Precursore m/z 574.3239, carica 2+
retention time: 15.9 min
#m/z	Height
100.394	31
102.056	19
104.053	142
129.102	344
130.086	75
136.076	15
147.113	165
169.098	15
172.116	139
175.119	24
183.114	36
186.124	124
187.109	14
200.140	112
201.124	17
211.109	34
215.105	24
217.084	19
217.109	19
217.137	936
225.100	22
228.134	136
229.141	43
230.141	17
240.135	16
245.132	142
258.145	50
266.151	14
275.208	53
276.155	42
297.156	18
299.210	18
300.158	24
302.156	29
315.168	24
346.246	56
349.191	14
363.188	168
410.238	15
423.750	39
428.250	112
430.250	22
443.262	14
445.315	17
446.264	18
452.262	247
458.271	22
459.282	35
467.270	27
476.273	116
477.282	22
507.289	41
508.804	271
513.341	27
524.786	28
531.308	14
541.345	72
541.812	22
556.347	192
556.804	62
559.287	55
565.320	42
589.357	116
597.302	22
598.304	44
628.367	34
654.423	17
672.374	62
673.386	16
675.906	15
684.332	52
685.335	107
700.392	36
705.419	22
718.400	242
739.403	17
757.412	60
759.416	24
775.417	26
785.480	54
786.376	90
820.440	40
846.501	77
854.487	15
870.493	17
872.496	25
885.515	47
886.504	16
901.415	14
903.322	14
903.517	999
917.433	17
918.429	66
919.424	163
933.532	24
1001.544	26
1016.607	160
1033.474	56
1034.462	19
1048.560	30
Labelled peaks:
102.056  E immonium
104.053  M immonium
129.102  y1-H2O
130.086  y1-NH3
147.113  y1
183.114  internal IS-H2O
186.124  internal GK
201.124  internal IS
217.084  internal SE
217.137  a2
245.132  b2
258.145  y2-H2O
276.155  y2
297.156  internal GKE-H2O
299.210  internal IGK
302.156  b3
315.168  internal GKE
363.188  y3
423.750  y7²⁺
428.250  internal IGKE
430.250  b4
443.262  y8-H2O²⁺
452.262  y8²⁺
476.273  y4
508.804  y9²⁺
559.287  b5
565.320  parent-H2O²⁺
589.357  y5
672.374  b6
700.392  y6-H2O
718.400  y6
846.501  y7
854.487  b8-H2O
872.496  b8
885.515  y8-H2O
886.504  y8-NH3
903.517  y8
1001.544  b9
1016.607  y9
Assignment: MIGKEIISEK 99%
PTMs: none
Theoretical neutral mass: 1146.6318 Da
Precursor error: +1.2 ppm
Backbone bonds with an ion: 9 of 9
Species: Methanococcus maripaludis
Order taken from the database: none

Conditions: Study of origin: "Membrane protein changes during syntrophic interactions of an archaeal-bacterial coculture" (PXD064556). Species in the dataset: Nitratidesulfovibrio vulgaris str. Hildenborough and Methanococcus maripaludis S2. Proteolysis: trypsin. Acquisition: HCD on Orbitrap Exploris 480.